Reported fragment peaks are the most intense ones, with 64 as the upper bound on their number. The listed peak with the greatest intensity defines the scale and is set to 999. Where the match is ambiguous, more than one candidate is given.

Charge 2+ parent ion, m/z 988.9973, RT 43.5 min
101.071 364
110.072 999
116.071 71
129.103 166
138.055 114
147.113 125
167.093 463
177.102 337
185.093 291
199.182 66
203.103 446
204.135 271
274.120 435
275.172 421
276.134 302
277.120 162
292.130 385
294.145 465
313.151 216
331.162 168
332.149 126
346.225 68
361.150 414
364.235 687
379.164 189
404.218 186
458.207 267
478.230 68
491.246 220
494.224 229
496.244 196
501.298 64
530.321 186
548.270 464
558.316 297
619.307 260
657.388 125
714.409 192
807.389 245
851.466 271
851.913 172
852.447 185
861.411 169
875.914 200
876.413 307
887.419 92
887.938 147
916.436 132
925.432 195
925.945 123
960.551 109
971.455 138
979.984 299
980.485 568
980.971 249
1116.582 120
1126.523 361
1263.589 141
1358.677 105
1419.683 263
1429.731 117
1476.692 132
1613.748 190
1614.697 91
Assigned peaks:
| m/z | ion |
|---|---|
| 147.113 | y1 +K |
| 204.135 | y2 +G |
| 275.172 | y3 +A |
| 404.218 | y4 +E |
| 491.246 | y5 +S |
| 548.270 | y6 +G |
| 619.307 | y7 +A |
| 861.411 | y9 +NQ |
| 1126.523 | y12 +HGA |
| 1263.589 | y13 +H |
| 1419.683 | y15 +GV |
| 1613.748 | y16 +H[Carbamidomethyl] |
| 807.389 | y16^2 |
| 875.914 | y17^2 +H |
| 364.235 | b3 +LIH |
| 558.316 | b4 +H[Carbamidomethyl] |
| 714.409 | b6 +GV |
| 851.466 | b7 +H |
| 1116.582 | b10 +HGA |
| 1358.677 | b12 +NQ |
| 1429.731 | b13 +A |
| 851.913 | b16^2 +GSE |
| 129.103 | y1-H2O |
| 458.207 | y10-NH3^2 |
| 971.455 | y11-H2O |
| 346.225 | b3-H2O |
| 199.182 | a2 |
| 530.321 | a4 |
| 979.984 | parent-H2O^2 |
| 980.485 | parent-NH3^2 |
| 332.149 | int. HH[Carbamidomethyl] |
| 101.071 | imm(Q) |
| 110.072 | imm(H) |
| 876.413 | y17^2+i |
Peptide matches:
#1 LIHH[Carbamidomethyl]GVHHGANQAGSEAGK | 40%
#2 LIHHGVH[Carbamidomethyl]HGANQAGSEAGK | 20%
Observed mass: 1975.980 Da

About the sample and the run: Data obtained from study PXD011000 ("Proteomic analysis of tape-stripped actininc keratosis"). Sample from Homo sapiens. Sample conditions: material: skin stratum corneum (tape strip); clinical group: actinic keratosis lesion. Protease for the digest: trypsin. These are HCD spectra acquired on Q Exactive.